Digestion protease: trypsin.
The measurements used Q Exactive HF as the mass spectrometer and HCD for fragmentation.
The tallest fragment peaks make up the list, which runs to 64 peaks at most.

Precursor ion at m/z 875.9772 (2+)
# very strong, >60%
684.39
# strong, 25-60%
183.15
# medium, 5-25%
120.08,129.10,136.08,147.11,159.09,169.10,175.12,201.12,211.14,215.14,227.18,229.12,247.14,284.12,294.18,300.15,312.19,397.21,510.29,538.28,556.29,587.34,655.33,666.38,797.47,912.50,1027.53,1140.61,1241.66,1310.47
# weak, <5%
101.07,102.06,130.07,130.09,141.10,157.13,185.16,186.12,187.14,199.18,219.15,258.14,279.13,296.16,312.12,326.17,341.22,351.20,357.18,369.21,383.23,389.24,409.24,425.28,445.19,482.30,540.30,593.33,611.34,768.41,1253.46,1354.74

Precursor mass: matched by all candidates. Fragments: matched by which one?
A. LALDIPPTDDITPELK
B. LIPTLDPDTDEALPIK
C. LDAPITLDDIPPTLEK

Choice C, LDAPITLDDIPPTLEK. Matching b and y ions: 3 for A, 3 for B and 15 for C.

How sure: firm, 99%
Fragment matches: 102.06 immonium E | 129.10 y1-H2O | 130.09 y1-NH3 | 141.10 int. AP-CO | 147.11 y1 | 169.10 int. AP | 183.15 int. PI-CO | 187.14 int. IT-CO | 201.12 a2 | 211.14 int. PI | 215.14 int. IT | 229.12 b2 | 258.14 y2-H2O | 284.12 int. DAP | 294.18 int. PIT-H2O | 296.16 int. PPT | 300.15 b3 | 312.19 int. PIT | 326.17 int. DIP | 369.21 a4 | 383.23 int. APIT | 389.24 y3 | 397.21 b4 | 409.24 int. IPPT | 425.28 int. PITL | 482.30 a5 | 510.29 b5 | 538.28 int. PPTLE | 540.30 int. PITLD | 587.34 y5 | 593.33 b6-H2O | 611.34 b6 | 655.33 int. PITLDD | 666.38 y6-H2O | 684.39 y6 | 797.47 y7 | 912.50 y8 | 1027.53 y9 | 1140.61 y10 | 1241.66 y11 | 1354.74 y12